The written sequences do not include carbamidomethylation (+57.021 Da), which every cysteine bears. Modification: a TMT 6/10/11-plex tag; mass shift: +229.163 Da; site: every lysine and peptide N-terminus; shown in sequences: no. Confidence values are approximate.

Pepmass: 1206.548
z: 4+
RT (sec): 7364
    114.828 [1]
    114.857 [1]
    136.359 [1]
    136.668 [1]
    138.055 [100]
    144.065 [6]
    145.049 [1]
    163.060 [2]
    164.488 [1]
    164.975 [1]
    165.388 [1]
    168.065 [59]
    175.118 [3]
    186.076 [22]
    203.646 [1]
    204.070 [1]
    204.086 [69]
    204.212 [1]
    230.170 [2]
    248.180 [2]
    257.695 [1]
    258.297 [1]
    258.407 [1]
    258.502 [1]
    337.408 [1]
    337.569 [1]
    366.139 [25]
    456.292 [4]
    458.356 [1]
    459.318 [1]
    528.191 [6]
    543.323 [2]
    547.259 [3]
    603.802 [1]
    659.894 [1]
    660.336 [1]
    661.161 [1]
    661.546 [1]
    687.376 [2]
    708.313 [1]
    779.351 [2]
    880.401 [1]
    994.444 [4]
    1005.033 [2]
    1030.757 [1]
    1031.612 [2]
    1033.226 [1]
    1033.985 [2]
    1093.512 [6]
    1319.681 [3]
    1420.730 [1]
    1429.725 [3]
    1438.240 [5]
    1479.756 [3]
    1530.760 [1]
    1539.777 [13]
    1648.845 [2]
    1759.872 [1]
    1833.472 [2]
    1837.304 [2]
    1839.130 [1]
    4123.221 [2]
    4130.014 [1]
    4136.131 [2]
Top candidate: not identified
Neutral mass: 4822.163 Da

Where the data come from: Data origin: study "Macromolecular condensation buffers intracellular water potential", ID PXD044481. The sample comes from Mus musculus. The proteins were cleaved with trypsin. Instrument: Q Exactive (fragmentation by HCD).